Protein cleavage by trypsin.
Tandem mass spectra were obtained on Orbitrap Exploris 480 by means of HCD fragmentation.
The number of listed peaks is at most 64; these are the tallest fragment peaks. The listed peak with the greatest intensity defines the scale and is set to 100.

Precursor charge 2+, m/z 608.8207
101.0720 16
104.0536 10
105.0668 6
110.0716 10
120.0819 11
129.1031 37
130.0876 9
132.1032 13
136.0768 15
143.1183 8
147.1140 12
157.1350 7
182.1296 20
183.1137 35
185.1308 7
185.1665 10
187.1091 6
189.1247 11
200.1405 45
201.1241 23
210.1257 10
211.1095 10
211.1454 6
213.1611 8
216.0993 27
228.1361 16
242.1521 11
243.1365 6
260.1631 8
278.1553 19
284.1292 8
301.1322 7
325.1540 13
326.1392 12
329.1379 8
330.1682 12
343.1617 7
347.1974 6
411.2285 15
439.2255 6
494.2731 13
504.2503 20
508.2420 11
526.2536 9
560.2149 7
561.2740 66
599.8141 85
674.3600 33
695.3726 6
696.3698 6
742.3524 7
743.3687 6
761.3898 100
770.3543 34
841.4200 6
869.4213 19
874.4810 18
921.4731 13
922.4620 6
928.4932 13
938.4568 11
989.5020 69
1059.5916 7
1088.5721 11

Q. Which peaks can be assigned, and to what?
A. 101.07: a_1; 104.05: immonium M; 129.10: y_1-H2O; 130.09: y_1-NH3; 147.11: y_1; 183.11: int(IS-H2O); 200.14: a_2; 201.12: int(IS); 210.13: b_2-H2O; 211.11: b_2-NH3; 228.14: b_2; 278.16: y_2; 325.15: b_3-H2O; 326.14: b_3-NH3; 343.16: b_3; 439.23: b_4-NH3; 504.25: y_4; 526.25: b_5-NH3; 561.27: y_5; 599.81: precursor-H2O++; 674.36: y_6; 695.37: b_7-H2O; 761.39: y_7; 874.48: y_8; 921.47: b_9-H2O; 922.46: b_9-NH3; 989.50: y_9; 1088.57: y_10

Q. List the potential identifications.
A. QVDISLGPEMK
Est. probability: 99%

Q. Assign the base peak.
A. m/z 761.3898 corresponds to y_7, i.e. the last 7 residues (SLGPEMK), charge 1+.

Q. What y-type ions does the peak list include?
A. y1, y2, y4, y5, y6, y7, y8, y9 and y10.

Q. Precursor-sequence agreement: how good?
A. The calculated m/z comes out at 608.8157, for an error of +8.1 ppm.

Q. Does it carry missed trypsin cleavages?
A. Missed cleavages: none.